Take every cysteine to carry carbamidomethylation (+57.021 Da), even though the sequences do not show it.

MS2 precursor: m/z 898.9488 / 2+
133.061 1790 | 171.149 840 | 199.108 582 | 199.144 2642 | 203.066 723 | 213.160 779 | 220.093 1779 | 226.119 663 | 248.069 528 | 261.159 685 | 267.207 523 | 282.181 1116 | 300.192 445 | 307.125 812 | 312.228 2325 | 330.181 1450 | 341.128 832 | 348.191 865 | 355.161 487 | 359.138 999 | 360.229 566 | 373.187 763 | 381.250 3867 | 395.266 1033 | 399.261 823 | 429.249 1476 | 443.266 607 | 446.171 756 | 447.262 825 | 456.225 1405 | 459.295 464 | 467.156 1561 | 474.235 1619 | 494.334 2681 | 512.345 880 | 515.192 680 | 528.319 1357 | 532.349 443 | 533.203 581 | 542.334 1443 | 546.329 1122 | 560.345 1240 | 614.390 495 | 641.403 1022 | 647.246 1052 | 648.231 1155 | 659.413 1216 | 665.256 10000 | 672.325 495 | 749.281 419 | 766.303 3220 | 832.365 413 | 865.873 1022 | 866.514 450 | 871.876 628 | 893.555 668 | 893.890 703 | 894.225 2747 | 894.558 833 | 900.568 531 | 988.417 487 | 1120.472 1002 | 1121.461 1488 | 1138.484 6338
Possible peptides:
* VVLFSLPGAFTPTCSSN [confident, 99%]
PTMs: only the fixed ones; Calculated monoisotopic mass: 1795.8815 Da; Explained intensity: 66%; Bond coverage: 11 of 16; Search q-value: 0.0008; Protein match: Peroxiredoxin sll1621 (sll1621, P73728); Location: 42-58; Organism: Synechocystis sp.; Neutral mass: 1795.883 Da; Termini: one end was not made by the enzyme
Annotated peaks: 133.061 -> y1, 220.093 -> y2, 307.125 -> y3, 467.156 -> y4, 665.256 -> y6, 766.303 -> y7, 1138.484 -> y11, 199.144 -> b2, 312.228 -> b3, 459.295 -> b4, 546.329 -> b5, 659.413 -> b6, 203.066 -> y2-17, 647.246 -> y6-18, 648.231 -> y6-17, 749.281 -> y7-17, 1120.472 -> y11-18, 1121.461 -> y11-17, 528.319 -> b5-18, 641.403 -> b6-18, 866.514 -> b9-18, 171.149 -> a2, 199.108 -> int. TP, 213.160 -> int. VL, 226.119 -> int. PGA, 248.069 -> int. CS, 261.159 -> int. LF, 330.181 -> int. LFS-18, 341.128 -> int. PTC-18, 348.191 -> int. LFS, 359.138 -> int. PTC, 360.229 -> int. VLF, 373.187 -> int. PGAF, 446.171 -> int. PTCS, 447.262 -> int. VLFS, 474.235 -> int. PGAFT, 533.203 -> int. PTCSS

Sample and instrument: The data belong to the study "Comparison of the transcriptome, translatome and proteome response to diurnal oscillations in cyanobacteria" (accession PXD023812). Sample origin: Synechocystis sp. PCC 6803 substr. GT-I. Recorded for this sample: strain: PCC 6803 substrain GT-I; material: cells; medium: BG-11; setting: turbidostat photobioreactor, artificial day-night light regime, 7% CO2. Digestion enzyme: trypsin. Note that the data were acquired on Q Exactive HF with HCD fragmentation.